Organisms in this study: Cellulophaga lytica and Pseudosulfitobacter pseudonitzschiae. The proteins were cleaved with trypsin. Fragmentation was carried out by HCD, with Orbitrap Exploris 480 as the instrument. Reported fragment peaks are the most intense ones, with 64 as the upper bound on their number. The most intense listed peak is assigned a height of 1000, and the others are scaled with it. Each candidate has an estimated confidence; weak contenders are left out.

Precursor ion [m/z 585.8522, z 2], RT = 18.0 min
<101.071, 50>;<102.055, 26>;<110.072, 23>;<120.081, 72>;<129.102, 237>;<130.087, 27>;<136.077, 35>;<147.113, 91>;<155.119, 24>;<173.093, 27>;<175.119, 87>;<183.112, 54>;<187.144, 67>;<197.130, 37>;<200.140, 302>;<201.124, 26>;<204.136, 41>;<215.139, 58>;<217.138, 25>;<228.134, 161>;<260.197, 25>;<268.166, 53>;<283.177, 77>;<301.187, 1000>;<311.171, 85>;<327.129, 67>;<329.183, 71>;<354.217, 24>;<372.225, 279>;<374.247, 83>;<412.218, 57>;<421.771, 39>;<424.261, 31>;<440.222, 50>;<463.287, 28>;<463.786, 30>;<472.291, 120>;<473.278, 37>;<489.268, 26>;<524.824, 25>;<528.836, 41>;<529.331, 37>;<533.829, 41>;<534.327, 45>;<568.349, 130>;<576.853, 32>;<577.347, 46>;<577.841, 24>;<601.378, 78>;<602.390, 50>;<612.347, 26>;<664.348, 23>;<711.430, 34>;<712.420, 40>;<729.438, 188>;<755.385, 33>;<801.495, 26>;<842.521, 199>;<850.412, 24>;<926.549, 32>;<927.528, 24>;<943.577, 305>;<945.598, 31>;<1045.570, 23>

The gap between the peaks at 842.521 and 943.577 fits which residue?
Delta = 101.056; match: threonine (T) (residue mass 101.048).

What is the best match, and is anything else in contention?
1. NLTLQQVAKR | firm, 99%

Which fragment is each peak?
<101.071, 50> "Imm-Q";<102.055, 26> "?";<110.072, 23> "?";<120.081, 72> "?";<129.102, 237> "?";<130.087, 27> "?";<136.077, 35> "?";<147.113, 91> "?";<155.119, 24> "?";<173.093, 27> "?";<175.119, 87> "y(1)";<183.112, 54> "?";<187.144, 67> "internal LT-CO";<197.130, 37> "internal LT-H2O";<200.140, 302> "a(2)";<201.124, 26> "?";<204.136, 41> "?";<215.139, 58> "internal LT";<217.138, 25> "?";<228.134, 161> "b(2)";<260.197, 25> "?";<268.166, 53> "?";<283.177, 77> "?";<301.187, 1000> "y(5)²⁺";<311.171, 85> "b(3)-H2O";<327.129, 67> "?";<329.183, 71> "b(3)";<354.217, 24> "?";<372.225, 279> "?";<374.247, 83> "y(3)";<412.218, 57> "?";<421.771, 39> "y(7)²⁺";<424.261, 31> "b(4)-H2O";<440.222, 50> "?";<463.287, 28> "y(8)-H2O²⁺";<463.786, 30> "y(8)-H2O²⁺+i";<472.291, 120> "y(8)²⁺";<473.278, 37> "?";<489.268, 26> "?";<524.824, 25> "?";<528.836, 41> "y(9)²⁺";<529.331, 37> "?";<533.829, 41> "?";<534.327, 45> "?";<568.349, 130> "?";<576.853, 32> "p-H2O²⁺";<577.347, 46> "p-NH3²⁺";<577.841, 24> "?";<601.378, 78> "y(5)";<602.390, 50> "?";<612.347, 26> "?";<664.348, 23> "?";<711.430, 34> "?";<712.420, 40> "y(6)-NH3";<729.438, 188> "y(6)";<755.385, 33> "?";<801.495, 26> "?";<842.521, 199> "y(7)";<850.412, 24> "?";<926.549, 32> "y(8)-NH3";<927.528, 24> "?";<943.577, 305> "y(8)";<945.598, 31> "?";<1045.570, 23> "?"

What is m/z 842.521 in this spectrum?
m/z 842.521, ion y(7), the last 7 residues (LQQVAKR), charge 1+.

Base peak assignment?
Ion: y(5)²⁺. m/z: 301.187. Corresponds to the last 5 residues (QVAKR), charge 2+.

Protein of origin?
Helix-turn-helix domain protein (Celly_0860, F0RD05, Cellulophaga lytica), residues 20 to 29.

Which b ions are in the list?
b2 and b3.